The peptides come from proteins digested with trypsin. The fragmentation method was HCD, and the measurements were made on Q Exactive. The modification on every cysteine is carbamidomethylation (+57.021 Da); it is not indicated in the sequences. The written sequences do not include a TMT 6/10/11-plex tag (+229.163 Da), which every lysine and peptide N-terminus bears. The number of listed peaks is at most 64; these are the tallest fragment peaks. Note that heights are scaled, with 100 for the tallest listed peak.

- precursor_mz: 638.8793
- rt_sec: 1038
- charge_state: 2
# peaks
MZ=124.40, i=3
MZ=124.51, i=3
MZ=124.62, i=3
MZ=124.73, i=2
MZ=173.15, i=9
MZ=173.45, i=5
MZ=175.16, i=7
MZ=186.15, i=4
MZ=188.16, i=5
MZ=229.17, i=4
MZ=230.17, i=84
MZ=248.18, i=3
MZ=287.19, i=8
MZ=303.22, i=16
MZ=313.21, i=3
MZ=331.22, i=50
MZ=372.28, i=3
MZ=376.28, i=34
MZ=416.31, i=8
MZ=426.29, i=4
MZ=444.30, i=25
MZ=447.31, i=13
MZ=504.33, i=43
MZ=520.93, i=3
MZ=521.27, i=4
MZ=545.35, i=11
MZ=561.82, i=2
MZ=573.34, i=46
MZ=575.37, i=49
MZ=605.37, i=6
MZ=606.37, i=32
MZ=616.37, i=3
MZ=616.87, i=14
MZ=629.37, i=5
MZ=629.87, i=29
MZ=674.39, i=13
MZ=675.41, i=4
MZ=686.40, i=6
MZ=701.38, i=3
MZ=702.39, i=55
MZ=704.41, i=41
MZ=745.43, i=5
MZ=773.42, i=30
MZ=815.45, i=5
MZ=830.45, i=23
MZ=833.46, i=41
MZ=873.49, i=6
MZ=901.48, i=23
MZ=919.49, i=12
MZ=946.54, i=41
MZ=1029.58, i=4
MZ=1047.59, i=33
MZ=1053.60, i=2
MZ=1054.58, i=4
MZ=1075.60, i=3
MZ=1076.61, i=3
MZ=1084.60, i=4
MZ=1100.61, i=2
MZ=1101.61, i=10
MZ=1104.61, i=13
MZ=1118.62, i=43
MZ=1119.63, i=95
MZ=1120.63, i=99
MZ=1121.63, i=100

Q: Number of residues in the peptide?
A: Length: 8 residues.

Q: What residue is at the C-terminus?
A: Lysine (K)

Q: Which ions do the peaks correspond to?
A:
230.17: whole tag
702.39: b4
331.22: b1
575.37: y4
573.34: b3
504.33: y3
704.41: y5
946.54: y7
833.46: y6
376.28: y1
773.42: b5
629.87: p-H2O++
444.30: b2
830.45: b6
901.48: b7
303.22: a1
447.31: y2
674.39: a4
545.35: a3
416.31: a2
873.49: a7
686.40: y5-H2O
815.45: y6-H2O
745.43: a5
426.29: b2-H2O

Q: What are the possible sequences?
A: {"TLEEAGAK": "almost certain"}

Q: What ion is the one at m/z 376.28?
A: It is y1 at m/z 376.28: the last residue (K), charge 1+.

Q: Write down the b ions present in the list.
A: b1, b2, b3, b4, b5, b6 and b7.

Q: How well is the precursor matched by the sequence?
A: The error is 0.0 ppm relative to the theoretical m/z of 638.8793.